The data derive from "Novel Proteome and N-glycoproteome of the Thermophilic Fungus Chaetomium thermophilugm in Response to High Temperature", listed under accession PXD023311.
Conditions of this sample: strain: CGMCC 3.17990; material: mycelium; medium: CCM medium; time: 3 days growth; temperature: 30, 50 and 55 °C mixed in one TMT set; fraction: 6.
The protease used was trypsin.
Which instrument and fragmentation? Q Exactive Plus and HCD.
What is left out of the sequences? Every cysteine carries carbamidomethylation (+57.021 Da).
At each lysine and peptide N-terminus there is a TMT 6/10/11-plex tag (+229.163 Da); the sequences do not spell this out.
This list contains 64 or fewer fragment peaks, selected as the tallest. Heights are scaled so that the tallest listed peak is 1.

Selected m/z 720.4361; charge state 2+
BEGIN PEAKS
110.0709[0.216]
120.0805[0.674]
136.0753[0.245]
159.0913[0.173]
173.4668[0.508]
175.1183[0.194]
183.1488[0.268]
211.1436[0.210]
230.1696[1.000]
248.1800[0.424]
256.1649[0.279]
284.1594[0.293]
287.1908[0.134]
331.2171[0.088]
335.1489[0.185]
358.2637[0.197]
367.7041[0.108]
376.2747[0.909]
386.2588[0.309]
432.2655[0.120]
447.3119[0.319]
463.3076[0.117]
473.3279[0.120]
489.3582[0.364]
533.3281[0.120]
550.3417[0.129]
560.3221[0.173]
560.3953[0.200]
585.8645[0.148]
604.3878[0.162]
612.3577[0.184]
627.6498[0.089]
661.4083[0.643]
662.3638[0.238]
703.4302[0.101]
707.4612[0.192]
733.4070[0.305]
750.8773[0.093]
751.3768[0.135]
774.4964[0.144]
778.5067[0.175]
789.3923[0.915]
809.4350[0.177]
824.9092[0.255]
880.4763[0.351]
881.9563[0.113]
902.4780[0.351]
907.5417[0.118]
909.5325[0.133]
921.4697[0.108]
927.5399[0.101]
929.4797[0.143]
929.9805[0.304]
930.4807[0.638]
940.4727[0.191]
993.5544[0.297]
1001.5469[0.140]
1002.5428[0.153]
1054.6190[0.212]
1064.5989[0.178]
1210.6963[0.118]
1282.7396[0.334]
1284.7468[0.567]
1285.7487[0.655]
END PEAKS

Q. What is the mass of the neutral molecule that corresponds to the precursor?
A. 1438.858 Da, calculated as (m/z − 1.00728) × 2.

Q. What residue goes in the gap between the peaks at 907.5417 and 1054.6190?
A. Observed 147.0773, residue mass 147.0684, matched to phenylalanine (F).

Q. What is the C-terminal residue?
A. K, that is, lysine.

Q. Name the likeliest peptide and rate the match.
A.
* GVFEAFLAK (almost certain)

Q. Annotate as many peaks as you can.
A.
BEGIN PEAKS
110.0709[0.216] none
120.0805[0.674] imm(F)
136.0753[0.245] none
159.0913[0.173] none
173.4668[0.508] none
175.1183[0.194] none
183.1488[0.268] none
211.1436[0.210] none
230.1696[1.000] whole tag
248.1800[0.424] none
256.1649[0.279] none
284.1594[0.293] none
287.1908[0.134] b1
331.2171[0.088] none
335.1489[0.185] none
358.2637[0.197] a2
367.7041[0.108] none
376.2747[0.909] y1
386.2588[0.309] b2
432.2655[0.120] none
447.3119[0.319] y2
463.3076[0.117] none
473.3279[0.120] none
489.3582[0.364] none
533.3281[0.120] b3
550.3417[0.129] none
560.3221[0.173] none
560.3953[0.200] y3
585.8645[0.148] none
604.3878[0.162] none
612.3577[0.184] none
627.6498[0.089] none
661.4083[0.643] none
662.3638[0.238] b4
703.4302[0.101] none
707.4612[0.192] y4
733.4070[0.305] b5
750.8773[0.093] none
751.3768[0.135] none
774.4964[0.144] none
778.5067[0.175] y5
789.3923[0.915] none
809.4350[0.177] none
824.9092[0.255] none
880.4763[0.351] b6
881.9563[0.113] none
902.4780[0.351] none
907.5417[0.118] y6
909.5325[0.133] none
921.4697[0.108] none
927.5399[0.101] none
929.4797[0.143] none
929.9805[0.304] none
930.4807[0.638] none
940.4727[0.191] none
993.5544[0.297] b7
1001.5469[0.140] none
1002.5428[0.153] none
1054.6190[0.212] y7
1064.5989[0.178] b8
1210.6963[0.118] none
1282.7396[0.334] none
1284.7468[0.567] none
1285.7487[0.655] none
END PEAKS

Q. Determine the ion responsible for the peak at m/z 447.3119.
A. The ion at m/z 447.3119 is y2, corresponding to the last 2 residues (AK), charge 1+.